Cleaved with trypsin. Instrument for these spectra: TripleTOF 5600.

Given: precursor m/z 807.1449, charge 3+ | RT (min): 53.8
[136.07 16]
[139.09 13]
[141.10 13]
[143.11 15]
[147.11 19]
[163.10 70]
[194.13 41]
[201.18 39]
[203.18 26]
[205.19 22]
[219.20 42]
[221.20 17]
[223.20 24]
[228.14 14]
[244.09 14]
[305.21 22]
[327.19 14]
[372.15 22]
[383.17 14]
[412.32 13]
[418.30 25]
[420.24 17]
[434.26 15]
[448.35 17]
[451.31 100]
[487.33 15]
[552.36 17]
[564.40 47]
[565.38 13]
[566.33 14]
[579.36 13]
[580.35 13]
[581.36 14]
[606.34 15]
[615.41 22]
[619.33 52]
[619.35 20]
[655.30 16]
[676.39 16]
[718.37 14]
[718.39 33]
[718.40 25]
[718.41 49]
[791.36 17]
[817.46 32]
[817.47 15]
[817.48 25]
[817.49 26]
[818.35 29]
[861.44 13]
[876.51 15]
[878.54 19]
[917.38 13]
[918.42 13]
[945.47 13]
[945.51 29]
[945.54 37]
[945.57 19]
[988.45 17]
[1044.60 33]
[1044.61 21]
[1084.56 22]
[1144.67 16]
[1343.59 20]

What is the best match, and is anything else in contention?
[iTRAQ8plex]-DAQVVQVVLDGLSNILK[iTRAQ8plex], 99%

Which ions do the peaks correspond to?
451.31 y1 +K[iTRAQ8plex], 564.40 y2 +L, 420.24 b1 +[iTRAQ8plex]-D, 619.33 b3 +AQ, 718.40 b4 +V, 817.47 b5 +V, 945.54 b6 +Q, 1044.60 b7 +V, 487.33 y6-H2O++, 305.21 whole tag